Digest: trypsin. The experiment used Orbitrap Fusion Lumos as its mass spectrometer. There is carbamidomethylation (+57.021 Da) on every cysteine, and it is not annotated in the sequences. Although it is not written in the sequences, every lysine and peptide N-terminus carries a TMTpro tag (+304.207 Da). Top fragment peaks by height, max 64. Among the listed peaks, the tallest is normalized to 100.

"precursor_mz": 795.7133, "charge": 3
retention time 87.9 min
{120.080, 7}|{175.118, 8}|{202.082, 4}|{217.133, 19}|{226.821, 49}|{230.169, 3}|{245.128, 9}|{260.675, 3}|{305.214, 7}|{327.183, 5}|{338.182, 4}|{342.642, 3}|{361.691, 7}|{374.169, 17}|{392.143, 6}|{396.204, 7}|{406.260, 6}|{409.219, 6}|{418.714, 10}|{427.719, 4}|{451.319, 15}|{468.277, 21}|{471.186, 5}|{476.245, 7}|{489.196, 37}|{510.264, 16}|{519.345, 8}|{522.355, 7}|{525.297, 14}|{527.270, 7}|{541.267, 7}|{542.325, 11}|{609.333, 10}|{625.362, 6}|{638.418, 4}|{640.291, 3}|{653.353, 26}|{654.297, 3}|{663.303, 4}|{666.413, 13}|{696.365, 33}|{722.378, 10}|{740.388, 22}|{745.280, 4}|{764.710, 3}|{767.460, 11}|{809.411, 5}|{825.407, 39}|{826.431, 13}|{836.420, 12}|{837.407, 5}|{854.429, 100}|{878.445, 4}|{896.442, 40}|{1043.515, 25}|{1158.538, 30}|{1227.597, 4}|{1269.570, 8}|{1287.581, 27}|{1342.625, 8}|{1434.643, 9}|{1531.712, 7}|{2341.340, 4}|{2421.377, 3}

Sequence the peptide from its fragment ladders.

Precursor record: m/z 795.7133 | charge 3+ | neutral mass 2384.118 Da.

Reading the y ions from the C-terminus, with water plus a proton (19.018) as the start:
y1 175.118: +156.100 = R
y2 338.182: +163.064 = Y
y3 409.219: +71.037 = A
y4 510.264: +101.045 = T
y5 609.333: +99.069 = V
y6 696.365: +87.032 = S
y7 825.407: +129.042 = E
y8 896.442: +71.035 = A
y9 1043.515: +147.073 = F
y10 1158.538: +115.023 = D
y11 1287.581: +129.043 = E
y12 1434.643: +147.062 = F
y13 1531.712: +97.069 = P
The last y ion falls 853.41 short of MH+, which corresponds to an unresolved gap

With a proton (1.007) as the starting point, the b ladder from the N-terminus reads:
b1 468.277: +467.270 = Y with the terminal +304.21
b2 525.297: +57.020 = G
b3 653.353: +128.056 = Q
b4 740.388: +87.035 = S
b5 854.429: +114.041 = N
b(n) 1227.597: +373.168 = an unresolved gap
b(n) 1342.625: +115.028 = D

The matching peptide is YGQSNPFEDFAESVTAYR; 2384.125 Da is its calculated mass.

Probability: 0.99
Annotation: b(5) = 854.43, y(8) = 896.44, y(7) = 825.41, internal-PFED = 489.20, y(6) = 696.37, y(10) = 1158.54, y(11) = 1287.58, b(3) = 653.35, y(9) = 1043.52, b(4) = 740.39, b(1) = 468.28, internal-PF-CO = 217.13, internal-PFE = 374.17, y(4) = 510.26, b(2) = 525.30, a(5) = 826.43, b(5)-H2O = 836.42, y(5) = 609.33, b(4)-H2O = 722.38, y(12) = 1434.64, internal-PF = 245.13, y(1) = 175.12, y(11)-H2O = 1269.57, b(9) = 1342.63, imm. F = 120.08, y(13) = 1531.71, tag ion = 305.21, y(3) = 409.22, internal-FED = 392.14, a(3) = 625.36, b(5)-NH3 = 837.41, y(2) = 338.18, b(8) = 1227.60, internal-SN = 202.08